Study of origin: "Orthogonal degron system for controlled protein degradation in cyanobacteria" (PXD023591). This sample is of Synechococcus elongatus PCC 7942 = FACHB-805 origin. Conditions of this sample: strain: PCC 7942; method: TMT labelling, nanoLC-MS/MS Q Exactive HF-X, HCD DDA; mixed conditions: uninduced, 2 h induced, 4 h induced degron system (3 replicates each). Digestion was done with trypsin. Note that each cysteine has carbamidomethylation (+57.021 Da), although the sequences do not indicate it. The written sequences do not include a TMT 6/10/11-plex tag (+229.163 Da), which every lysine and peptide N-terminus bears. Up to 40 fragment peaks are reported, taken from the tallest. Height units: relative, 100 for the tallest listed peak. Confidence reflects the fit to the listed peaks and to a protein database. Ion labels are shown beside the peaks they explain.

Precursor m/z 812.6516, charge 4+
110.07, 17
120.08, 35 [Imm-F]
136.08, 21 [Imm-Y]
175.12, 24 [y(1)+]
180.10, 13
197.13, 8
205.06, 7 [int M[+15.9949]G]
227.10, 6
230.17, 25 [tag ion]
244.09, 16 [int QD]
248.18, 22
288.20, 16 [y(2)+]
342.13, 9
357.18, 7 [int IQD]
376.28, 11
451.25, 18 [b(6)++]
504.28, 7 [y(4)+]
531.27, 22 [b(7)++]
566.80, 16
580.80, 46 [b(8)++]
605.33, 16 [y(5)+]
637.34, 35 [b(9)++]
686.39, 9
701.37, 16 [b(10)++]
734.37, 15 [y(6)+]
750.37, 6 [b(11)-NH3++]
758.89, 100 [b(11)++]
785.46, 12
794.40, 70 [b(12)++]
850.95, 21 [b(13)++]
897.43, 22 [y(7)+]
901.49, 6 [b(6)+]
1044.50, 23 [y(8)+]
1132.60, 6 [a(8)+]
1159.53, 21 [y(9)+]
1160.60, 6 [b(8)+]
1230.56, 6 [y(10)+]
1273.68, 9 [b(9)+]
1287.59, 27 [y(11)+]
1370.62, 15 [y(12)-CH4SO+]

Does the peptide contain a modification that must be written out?
Yes. Modification list: oxidation on M15.

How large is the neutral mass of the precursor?
Applying (m/z − 1.00728) × 4 yields 3246.577 Da.

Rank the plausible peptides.
SRIEADCVIQDALLM[+15.9949]GADFYETSELR, very strong

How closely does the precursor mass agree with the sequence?
Expected m/z 812.6508; deviation +1.0 ppm.